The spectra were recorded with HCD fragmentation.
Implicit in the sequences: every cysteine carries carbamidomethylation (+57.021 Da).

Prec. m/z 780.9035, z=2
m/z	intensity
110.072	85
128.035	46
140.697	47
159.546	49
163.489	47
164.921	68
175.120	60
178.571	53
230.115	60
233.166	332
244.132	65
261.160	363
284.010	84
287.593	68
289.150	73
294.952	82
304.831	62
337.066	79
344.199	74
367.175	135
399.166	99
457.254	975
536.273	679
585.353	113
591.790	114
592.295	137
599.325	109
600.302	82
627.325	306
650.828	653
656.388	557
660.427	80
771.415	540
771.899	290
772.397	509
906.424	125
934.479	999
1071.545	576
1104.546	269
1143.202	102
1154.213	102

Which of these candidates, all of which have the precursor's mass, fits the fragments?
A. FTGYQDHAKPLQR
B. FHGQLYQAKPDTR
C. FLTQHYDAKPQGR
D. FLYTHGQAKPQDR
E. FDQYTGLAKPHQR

It's C: FLTQHYDAKPQGR.

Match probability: 0.99
Interpreted peaks:
110.072 → H immonium
175.120 → y1
230.115 → int(TQ)
233.166 → a2
261.160 → b2
344.199 → b3-H2O
367.175 → int(TQH)
457.254 → y4
536.273 → y9²⁺
585.353 → y5
591.790 → y10-NH3²⁺
592.295 → b10-H2O²⁺
600.302 → y10²⁺
627.325 → b5
650.828 → y11²⁺
656.388 → y6
771.415 → y7
771.899 → precursor-H2O²⁺
772.397 → precursor-NH3²⁺
934.479 → y8
1071.545 → y9
1104.546 → b9